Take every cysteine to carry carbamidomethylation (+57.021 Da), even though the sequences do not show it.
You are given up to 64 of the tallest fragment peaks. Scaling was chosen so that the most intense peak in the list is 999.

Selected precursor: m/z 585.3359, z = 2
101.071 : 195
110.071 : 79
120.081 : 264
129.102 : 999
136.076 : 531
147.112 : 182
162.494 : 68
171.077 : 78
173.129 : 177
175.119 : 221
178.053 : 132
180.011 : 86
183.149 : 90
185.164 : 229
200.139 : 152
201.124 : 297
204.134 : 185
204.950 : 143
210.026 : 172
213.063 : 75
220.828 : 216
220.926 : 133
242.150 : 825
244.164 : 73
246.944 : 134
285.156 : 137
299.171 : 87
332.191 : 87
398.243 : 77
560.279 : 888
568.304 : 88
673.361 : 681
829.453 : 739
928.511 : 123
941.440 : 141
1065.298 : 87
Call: GAIVGVIGGNGAGK
Assignment confidence: near certain
Modified residues: none
Calculated mass: 1168.6564 Da
Error: +0.7 ppm
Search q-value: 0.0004
Residues whose order the peaks leave open: G1-I3, G8-N10, G11-A12
Peak annotations:
mz,ion
101.071,a(2)
129.102,y(1)-H2O
147.112,y(1)
204.134,y(2)
242.150,b(3)
332.191,y(4)
398.243,b(5)
560.279,y(7)
673.361,y(8)
829.453,y(10)
928.511,y(11)

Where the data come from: The protease used was trypsin. The experiment used Orbitrap Fusion as its mass spectrometer. Peaks come from MaxQuant's processed lists, in which most multiply charged fragments are given as 1+.